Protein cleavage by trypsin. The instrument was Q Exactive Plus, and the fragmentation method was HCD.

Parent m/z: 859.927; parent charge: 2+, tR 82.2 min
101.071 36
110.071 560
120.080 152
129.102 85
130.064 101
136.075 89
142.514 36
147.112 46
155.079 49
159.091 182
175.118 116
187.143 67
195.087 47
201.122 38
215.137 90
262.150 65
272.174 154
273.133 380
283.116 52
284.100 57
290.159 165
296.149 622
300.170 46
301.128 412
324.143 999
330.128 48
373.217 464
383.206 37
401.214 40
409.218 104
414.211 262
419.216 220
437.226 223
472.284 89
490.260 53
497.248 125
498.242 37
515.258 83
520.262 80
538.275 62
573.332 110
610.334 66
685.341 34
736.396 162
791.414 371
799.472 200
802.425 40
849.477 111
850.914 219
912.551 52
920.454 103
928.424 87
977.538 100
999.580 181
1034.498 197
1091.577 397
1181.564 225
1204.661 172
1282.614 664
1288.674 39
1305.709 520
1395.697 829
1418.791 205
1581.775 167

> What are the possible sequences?
HWITFNEPWVFSR - confident

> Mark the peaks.
b(2) = 324.143; y(11) = 1395.697; y(10) = 1282.614; a(2) = 296.149; imm(H) = 110.071; y(6) = 791.414; y(9) = 1181.564; b(3) = 437.226; b(3)-H2O = 419.216; precursor-H2O 2+ = 850.914; y(8) = 1034.498; imm(W) = 159.091; y(12) = 1581.775; internal WI-CO = 272.174; imm(F) = 120.080; y(1) = 175.118; y(3) = 409.218; y(7) = 920.454; internal IT = 215.137; b(7) = 928.424; b(4)-H2O = 520.262; internal IT-CO = 187.143; y(2) = 262.150; b(4) = 538.275; internal WI = 300.170; internal WIT = 401.214; internal PWV = 383.206; b(5) = 685.341

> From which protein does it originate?
Beta-D-glucopyranosyl abscisate beta-glucosidase (BGLU18, Q9SE50), residues 201 to 213; number of other genes with the same peptide: 6.

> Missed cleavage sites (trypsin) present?
No site was missed.